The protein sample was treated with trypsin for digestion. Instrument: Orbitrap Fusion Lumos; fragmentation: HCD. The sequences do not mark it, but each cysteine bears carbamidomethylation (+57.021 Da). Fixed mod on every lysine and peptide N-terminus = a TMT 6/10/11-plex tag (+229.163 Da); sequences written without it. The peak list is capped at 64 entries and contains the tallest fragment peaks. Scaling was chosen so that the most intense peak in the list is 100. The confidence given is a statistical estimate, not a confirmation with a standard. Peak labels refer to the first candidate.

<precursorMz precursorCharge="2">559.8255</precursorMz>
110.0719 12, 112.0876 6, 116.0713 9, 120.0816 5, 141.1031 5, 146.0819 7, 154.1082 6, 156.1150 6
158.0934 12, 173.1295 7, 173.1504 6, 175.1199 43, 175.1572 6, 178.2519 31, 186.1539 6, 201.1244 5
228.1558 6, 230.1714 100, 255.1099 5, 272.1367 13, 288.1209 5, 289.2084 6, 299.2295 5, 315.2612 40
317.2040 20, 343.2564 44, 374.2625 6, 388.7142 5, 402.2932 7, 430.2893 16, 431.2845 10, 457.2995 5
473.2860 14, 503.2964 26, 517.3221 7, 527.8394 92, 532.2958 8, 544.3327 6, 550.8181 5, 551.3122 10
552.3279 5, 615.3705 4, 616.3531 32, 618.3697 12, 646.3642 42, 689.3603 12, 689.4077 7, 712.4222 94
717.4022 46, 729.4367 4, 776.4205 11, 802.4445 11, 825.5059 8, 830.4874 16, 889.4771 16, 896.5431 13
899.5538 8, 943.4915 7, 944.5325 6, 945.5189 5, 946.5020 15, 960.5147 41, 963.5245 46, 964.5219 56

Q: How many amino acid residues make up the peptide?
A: 8 residues in total.

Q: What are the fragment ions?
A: [(230.1714, "cleaved tag"), (717.4022, "b5"), (175.1199, "y1"), (646.3642, "b4"), (317.2040, "b1"), (430.2893, "b2"), (830.4874, "b6"), (473.2860, "y4"), (272.1367, "y2-17"), (689.3603, "y6"), (618.3697, "a4"), (158.0934, "y1-17"), (802.4445, "y7"), (551.3122, "prec-17^2+"), (517.3221, "b3"), (689.4077, "a5"), (402.2932, "a2"), (289.2084, "a1"), (944.5325, "b7"), (112.0876, "Imm-R-17"), (288.1209, "int SEA"), (550.8181, "prec-18^2+")]

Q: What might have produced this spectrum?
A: SISEALNR
Certainty: 0.99